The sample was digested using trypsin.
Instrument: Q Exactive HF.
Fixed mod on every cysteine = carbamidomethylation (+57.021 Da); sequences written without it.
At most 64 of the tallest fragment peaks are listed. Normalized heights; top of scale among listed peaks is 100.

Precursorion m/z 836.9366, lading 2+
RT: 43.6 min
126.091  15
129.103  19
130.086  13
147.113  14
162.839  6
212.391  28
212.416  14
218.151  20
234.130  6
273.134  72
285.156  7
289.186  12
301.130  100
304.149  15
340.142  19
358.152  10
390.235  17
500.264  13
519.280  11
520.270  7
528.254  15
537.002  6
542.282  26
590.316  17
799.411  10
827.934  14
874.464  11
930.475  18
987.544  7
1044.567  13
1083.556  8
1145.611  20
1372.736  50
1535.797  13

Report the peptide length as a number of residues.
Its length is 16 residues.

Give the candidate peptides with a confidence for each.
HYGGLTGLNK[Acetyl]AETAAK, probability 0.99

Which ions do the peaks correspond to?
{"b2+": 301.130, "a2+": 273.134, "y14+": 1372.736, "b10++": 542.282, "y2+": 218.151, "y11+": 1145.611, "b3-H2O+": 340.142, "y1-H2O+": 129.103, "y4+": 390.235, "y6+": 590.316, "K(ac)-NH3 immonium": 126.091, "b5+": 528.254, "y1+": 147.113, "p-H2O++": 827.934, "y15+": 1535.797, "y10+": 1044.567, "y1-NH3+": 130.086, "a5+": 500.264, "y3+": 289.186, "y8+": 874.464, "y5+": 519.280, "b3+": 358.152, "b8+": 799.411, "b10+": 1083.556, "y9+": 987.544, "int NK[Acetyl]": 285.156}

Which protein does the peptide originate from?
Phosphoglycerate mutase 2 (Pgam2, O70250), residues 91 to 106; it is shared, with other genes numbering 1.

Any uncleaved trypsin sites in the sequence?
None.